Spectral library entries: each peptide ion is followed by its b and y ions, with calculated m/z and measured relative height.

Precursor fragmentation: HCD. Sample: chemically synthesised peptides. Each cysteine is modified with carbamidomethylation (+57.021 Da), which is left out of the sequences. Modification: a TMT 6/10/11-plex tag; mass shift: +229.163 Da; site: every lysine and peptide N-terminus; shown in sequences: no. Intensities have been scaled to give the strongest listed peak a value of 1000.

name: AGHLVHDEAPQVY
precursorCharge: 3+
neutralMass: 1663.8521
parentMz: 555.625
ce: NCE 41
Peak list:
mass=182.081;height=430 y(1)
mass=248.147;height=70 b(3)++
mass=281.150;height=100 y(2)
mass=301.207;height=40 b(1)
mass=304.690;height=140 b(4)++
mass=354.224;height=40 b(5)++
mass=358.229;height=60 b(2)
mass=422.753;height=300 b(6)++
mass=480.267;height=1000 b(7)++
mass=495.288;height=460 b(3)
mass=544.788;height=1000 b(8)++
mass=580.307;height=570 b(9)++
mass=608.372;height=520 b(4)
mass=628.833;height=40 b(10)++
mass=692.862;height=10 b(11)++
mass=707.440;height=550 b(5)
mass=844.499;height=30 b(6)
mass=959.526;height=40 b(7)
mass=1088.569;height=30 b(8)
mass=1159.606;height=20 b(9)
$$$$

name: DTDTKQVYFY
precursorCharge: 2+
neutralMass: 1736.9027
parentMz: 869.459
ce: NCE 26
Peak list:
mass=329.150;height=20 y(2)
mass=345.197;height=70 b(1)
mass=446.245;height=20 b(2)
mass=510.292;height=50 b(5)++
mass=561.272;height=250 b(3)
mass=574.322;height=230 b(6)++
mass=623.856;height=600 b(7)++
mass=662.319;height=20 b(4)
mass=705.387;height=1000 b(8)++
mass=778.922;height=870 b(9)++
mass=1019.577;height=20 b(5)
mass=1076.598;height=20 y(6)
mass=1147.636;height=20 b(6)
mass=1177.646;height=170 y(7)
mass=1246.704;height=40 b(7)
mass=1292.672;height=20 y(8)
mass=1393.720;height=60 y(9)
mass=1409.768;height=20 b(8)
$$$$

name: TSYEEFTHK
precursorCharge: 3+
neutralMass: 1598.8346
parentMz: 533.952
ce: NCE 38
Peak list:
mass=257.171;height=870 y(2)++
mass=307.695;height=310 y(3)++
mass=331.218;height=70 b(1)
mass=376.276;height=1000 y(1)
mass=381.229;height=110 y(4)++
mass=418.250;height=190 b(2)
mass=445.750;height=40 y(5)++
mass=513.335;height=820 y(2)
mass=581.313;height=320 b(3)
mass=612.790;height=20 b(8)++
mass=614.382;height=350 y(3)
mass=635.319;height=30 y(8)++
mass=710.356;height=560 b(4)
mass=761.451;height=90 y(4)
mass=839.398;height=790 b(5)
mass=890.493;height=40 y(5)
mass=986.467;height=200 b(6)
mass=1087.515;height=110 b(7)
$$$$

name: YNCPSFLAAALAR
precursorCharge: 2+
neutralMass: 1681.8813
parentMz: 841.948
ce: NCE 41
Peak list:
mass=175.119;height=1000 y(1)
mass=246.156;height=130 y(2)
mass=359.240;height=70 y(3)
mass=393.234;height=500 b(1)
mass=430.277;height=120 y(4)
mass=501.314;height=110 y(5)
mass=507.276;height=440 b(2)
mass=572.352;height=180 y(6)
mass=667.307;height=510 b(3)
mass=685.436;height=120 y(7)
mass=832.504;height=140 y(8)
mass=851.392;height=360 b(5)
mass=919.536;height=90 y(9)
mass=998.460;height=570 b(6)
mass=1016.589;height=530 y(10)
mass=1111.544;height=170 b(7)
mass=1176.619;height=180 y(11)
mass=1182.582;height=140 b(8)
mass=1253.619;height=110 b(9)
mass=1290.662;height=240 y(12)
mass=1324.656;height=60 b(10)
mass=1508.777;height=70 b(12)
$$$$

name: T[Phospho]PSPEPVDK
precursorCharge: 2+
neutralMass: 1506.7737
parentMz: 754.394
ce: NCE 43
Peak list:
mass=344.216;height=110 y(4)++
mass=376.276;height=1000 y(1)
mass=411.184;height=330 b(1)
mass=457.263;height=20 y(6)++
mass=491.303;height=320 y(2)
mass=508.237;height=20 b(2)
mass=590.371;height=70 y(3)
mass=687.424;height=910 y(4)
mass=816.466;height=50 y(5)
mass=821.364;height=20 b(5)
mass=913.519;height=300 y(6)
mass=1000.551;height=110 y(7)
mass=1097.604;height=140 y(8)
$$$$

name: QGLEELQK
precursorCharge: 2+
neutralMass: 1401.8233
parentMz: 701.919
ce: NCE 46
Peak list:
mass=358.229;height=900 b(1)
mass=376.276;height=1000 y(1)
mass=415.250;height=930 b(2)
mass=504.334;height=470 y(2)
mass=528.334;height=530 b(3)
mass=617.418;height=340 y(3)
mass=657.377;height=840 b(4)
mass=746.461;height=150 y(4)
mass=786.419;height=710 b(5)
mass=875.504;height=90 y(5)
mass=899.504;height=180 b(6)
mass=1045.609;height=110 y(7)
$$$$

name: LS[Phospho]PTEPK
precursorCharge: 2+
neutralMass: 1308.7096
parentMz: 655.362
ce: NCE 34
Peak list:
mass=343.254;height=270 b(1)
mass=376.276;height=100 y(1)
mass=473.328;height=1000 y(2)
mass=510.253;height=120 b(2)
mass=602.371;height=90 y(3)
mass=703.419;height=50 y(4)
mass=800.472;height=600 y(5)
mass=837.396;height=40 b(5)
$$$$

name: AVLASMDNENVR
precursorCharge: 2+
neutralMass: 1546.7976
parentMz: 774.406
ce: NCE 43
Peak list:
mass=175.119;height=570 y(1)
mass=274.187;height=120 y(2)
mass=301.207;height=1000 b(1)
mass=388.230;height=220 y(3)
mass=400.276;height=670 b(2)
mass=513.360;height=370 b(3)
mass=517.273;height=60 y(4)
mass=584.397;height=310 b(4)
mass=631.316;height=450 y(5)
mass=671.429;height=220 b(5)
mass=746.343;height=40 y(6)
mass=802.469;height=20 b(6)
mass=877.383;height=20 y(7)
mass=917.496;height=100 b(7)
mass=964.415;height=30 y(8)
mass=1035.452;height=60 y(9)
mass=1148.536;height=40 y(10)
mass=1160.582;height=10 b(9)
mass=1247.605;height=30 y(11)
$$$$

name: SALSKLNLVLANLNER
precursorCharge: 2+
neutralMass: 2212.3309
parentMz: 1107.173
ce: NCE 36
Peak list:
mass=175.119;height=1000 y(1)
mass=304.162;height=140 y(2)
mass=317.202;height=480 b(1)
mass=388.239;height=840 b(2)
mass=418.204;height=230 y(3)
mass=501.323;height=660 b(3)
mass=531.289;height=230 y(4)
mass=588.355;height=300 b(4)
mass=643.416;height=450 b(8)++
mass=645.331;height=300 y(5)
mass=692.950;height=710 b(9)++
mass=716.369;height=400 y(6)
mass=749.492;height=550 b(10)++
mass=785.011;height=400 b(11)++
mass=813.499;height=150 y(12)++
mass=829.453;height=450 y(7)
mass=842.032;height=470 b(12)++
mass=857.015;height=240 y(13)++
mass=898.574;height=150 b(13)++
mass=913.557;height=190 y(14)++
mass=928.521;height=310 y(8)
mass=945.613;height=440 b(5)
mass=949.075;height=240 y(15)++
mass=955.596;height=90 b(14)++
mass=1020.117;height=160 b(15)++
mass=1041.605;height=210 y(9)
mass=1058.697;height=230 b(6)
mass=1155.648;height=390 y(10)
mass=1172.740;height=350 b(7)
mass=1268.732;height=330 y(11)
mass=1285.824;height=230 b(8)
mass=1384.893;height=230 b(9)
mass=1497.977;height=90 b(10)
mass=1569.014;height=40 b(11)
mass=1625.990;height=40 y(12)
mass=1683.057;height=30 b(12)
mass=1713.022;height=70 y(13)
$$$$

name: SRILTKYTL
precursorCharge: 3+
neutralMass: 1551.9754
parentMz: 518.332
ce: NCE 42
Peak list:
mass=132.102;height=319 y(1)
mass=233.150;height=681 y(2)
mass=237.155;height=1000 b(2)++
mass=293.697;height=106 b(3)++
mass=317.202;height=149 b(1)
mass=350.239;height=85 b(4)++
mass=400.763;height=106 b(5)++
mass=473.303;height=192 b(2)
mass=579.392;height=128 b(6)++
mass=586.387;height=64 b(3)
mass=618.898;height=277 y(8)++
mass=753.471;height=255 y(4)
mass=800.519;height=404 b(5)
mass=854.518;height=319 y(5)
mass=967.603;height=149 y(6)
mass=1080.687;height=85 y(7)
$$$$

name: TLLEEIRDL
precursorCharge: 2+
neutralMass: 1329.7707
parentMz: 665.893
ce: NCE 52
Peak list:
mass=132.102;height=80 y(1)
mass=247.129;height=30 y(2)
mass=331.218;height=840 b(1)
mass=403.230;height=350 y(3)
mass=444.302;height=1000 b(2)
mass=516.314;height=160 y(4)
mass=557.386;height=600 b(3)
mass=645.357;height=40 y(5)
mass=686.429;height=500 b(4)
mass=774.399;height=50 y(6)
mass=815.471;height=150 b(5)
mass=887.483;height=40 y(7)
$$$$

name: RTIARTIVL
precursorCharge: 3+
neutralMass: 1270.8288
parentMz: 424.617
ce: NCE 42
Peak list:
mass=132.102;height=627 y(1)
mass=193.639;height=471 b(1)++
mass=231.170;height=235 y(2)
mass=244.163;height=196 b(2)++
mass=300.705;height=137 b(3)++
mass=301.205;height=1000 y(5)++
mass=336.224;height=294 b(4)++
mass=336.724;height=78 y(6)++
mass=344.254;height=274 y(3)
mass=393.266;height=667 y(7)++
mass=414.274;height=608 b(5)++
mass=443.790;height=137 y(8)++
mass=445.302;height=20 y(4)
mass=464.798;height=373 b(6)++
mass=487.319;height=78 b(2)
mass=521.340;height=78 b(7)++
mass=600.403;height=39 b(3)
mass=601.403;height=20 y(5)
mass=671.440;height=98 b(4)
mass=672.440;height=196 y(6)
mass=785.524;height=98 y(7)
mass=886.572;height=98 y(8)
$$$$

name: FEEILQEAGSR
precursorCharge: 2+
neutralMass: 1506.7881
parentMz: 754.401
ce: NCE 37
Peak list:
mass=175.119;height=460 y(1)
mass=262.151;height=60 y(2)
mass=319.172;height=100 y(3)
mass=377.239;height=370 b(1)
mass=390.210;height=840 y(4)
mass=506.281;height=450 b(2)
mass=519.252;height=150 y(5)
mass=635.324;height=1000 b(3)
mass=647.311;height=160 y(6)
mass=748.408;height=970 b(4)
mass=760.395;height=270 y(7)
mass=861.492;height=580 b(5)
mass=873.479;height=310 y(8)
mass=989.551;height=290 b(6)
mass=1002.521;height=270 y(9)
mass=1118.593;height=230 b(7)
mass=1131.564;height=320 y(10)
mass=1189.630;height=80 b(8)
mass=1246.652;height=40 b(9)
$$$$